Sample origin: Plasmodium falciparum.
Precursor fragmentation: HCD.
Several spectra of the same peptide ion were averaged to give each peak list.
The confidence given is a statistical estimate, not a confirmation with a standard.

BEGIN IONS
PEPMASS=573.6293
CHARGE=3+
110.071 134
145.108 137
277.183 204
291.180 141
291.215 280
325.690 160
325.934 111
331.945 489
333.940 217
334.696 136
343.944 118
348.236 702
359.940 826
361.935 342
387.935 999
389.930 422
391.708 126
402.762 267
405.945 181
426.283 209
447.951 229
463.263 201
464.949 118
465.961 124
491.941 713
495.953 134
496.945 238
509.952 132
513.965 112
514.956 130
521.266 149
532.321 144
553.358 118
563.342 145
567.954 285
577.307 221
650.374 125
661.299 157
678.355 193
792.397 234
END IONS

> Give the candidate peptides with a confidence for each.
1) [iTRAQ4plex]-LVSHSC[Carbamidomethyl]VNTNDGK[iTRAQ4plex] | 99%

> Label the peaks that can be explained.
110.07 = imm H, 145.11 = intact tag, 291.18 = b4^2, 291.22 = y1, 325.69 = b5-H2O^2, 334.70 = b5^2, 348.24 = y2, 426.28 = b3-H2O, 463.26 = y3, 521.27 = b8^2, 563.34 = b4-H2O, 567.95 = precursor-NH3^3, 577.31 = y4, 650.37 = b5-H2O, 678.36 = y5, 792.40 = y6

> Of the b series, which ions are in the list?
b4, b5 and b8.

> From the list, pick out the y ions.
y1, y2, y3, y4, y5 and y6.

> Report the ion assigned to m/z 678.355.
m/z 678.355 is identified as y5, representing the last 5 residues (TNDGK), charge 1+.